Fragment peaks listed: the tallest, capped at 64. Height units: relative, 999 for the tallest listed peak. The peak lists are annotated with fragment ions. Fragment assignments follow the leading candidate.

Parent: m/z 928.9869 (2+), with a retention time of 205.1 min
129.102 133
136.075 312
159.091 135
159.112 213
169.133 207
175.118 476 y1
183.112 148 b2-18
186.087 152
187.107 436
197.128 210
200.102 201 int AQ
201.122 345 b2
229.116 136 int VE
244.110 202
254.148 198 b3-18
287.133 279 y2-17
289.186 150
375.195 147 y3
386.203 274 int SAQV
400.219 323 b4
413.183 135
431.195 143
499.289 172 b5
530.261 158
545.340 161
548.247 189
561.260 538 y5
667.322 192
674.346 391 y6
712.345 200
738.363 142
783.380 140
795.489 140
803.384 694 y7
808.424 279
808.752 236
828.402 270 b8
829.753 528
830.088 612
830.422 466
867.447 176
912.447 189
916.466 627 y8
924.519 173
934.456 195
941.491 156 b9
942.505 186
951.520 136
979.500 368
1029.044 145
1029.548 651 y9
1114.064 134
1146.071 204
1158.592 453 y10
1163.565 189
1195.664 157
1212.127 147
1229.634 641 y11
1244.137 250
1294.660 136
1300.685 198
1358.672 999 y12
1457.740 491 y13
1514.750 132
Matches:
1) ISAQVEAELIELGEAER, 0.90
Elemental formula: C79H133N21O30
Calculated monoisotopic mass: 1855.9527 Da
Backbone bonds with an ion: 12 of 16
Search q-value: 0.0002
Precursor neutral mass: 1855.959 Da
Residues the ladder does not order: I1-S2, A3-Q4, G13-E14, A15-E16

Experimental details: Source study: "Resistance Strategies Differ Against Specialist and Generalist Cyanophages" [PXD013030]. Sample details: organism: Synechococcus; treatment: cyanophage infection. Peptides were generated by digestion with trypsin. The instrument was Q Exactive, and the fragmentation method was HCD.